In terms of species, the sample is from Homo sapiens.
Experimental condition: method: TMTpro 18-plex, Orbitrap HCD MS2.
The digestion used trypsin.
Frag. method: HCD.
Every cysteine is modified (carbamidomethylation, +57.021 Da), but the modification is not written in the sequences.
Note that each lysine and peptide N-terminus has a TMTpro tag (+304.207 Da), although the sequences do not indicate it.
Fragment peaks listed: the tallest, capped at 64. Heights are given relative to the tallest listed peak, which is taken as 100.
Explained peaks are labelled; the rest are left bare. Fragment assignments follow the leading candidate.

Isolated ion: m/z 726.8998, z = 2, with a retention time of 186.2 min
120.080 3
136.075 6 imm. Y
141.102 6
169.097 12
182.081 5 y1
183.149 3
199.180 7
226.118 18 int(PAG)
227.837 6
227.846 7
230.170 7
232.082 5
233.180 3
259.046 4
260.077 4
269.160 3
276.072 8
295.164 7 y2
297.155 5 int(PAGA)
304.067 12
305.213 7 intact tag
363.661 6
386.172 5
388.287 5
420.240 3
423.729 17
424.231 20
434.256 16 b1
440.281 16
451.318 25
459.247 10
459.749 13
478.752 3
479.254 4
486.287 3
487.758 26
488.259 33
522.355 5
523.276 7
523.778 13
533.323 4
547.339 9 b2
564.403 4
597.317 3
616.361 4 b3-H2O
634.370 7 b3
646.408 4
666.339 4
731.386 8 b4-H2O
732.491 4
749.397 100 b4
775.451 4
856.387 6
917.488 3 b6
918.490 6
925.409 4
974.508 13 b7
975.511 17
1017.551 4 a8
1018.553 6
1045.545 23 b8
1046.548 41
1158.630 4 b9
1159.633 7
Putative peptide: ELSDPAGAIIY
Match confidence: almost certain
PTMs: only the fixed ones
Elemental formula: C60[13C]7H106N12[15N]2O21
Precursor mass error: +1.2 ppm
Explained intensity: 36%
From protein: Phosphoribosylformylglycinamidine synthase (PFAS, O15067)
Location: 528-538
Taxon: Homo sapiens
Peptide ends: one end was not made by the enzyme
Residues the ladder does not order: P5-A6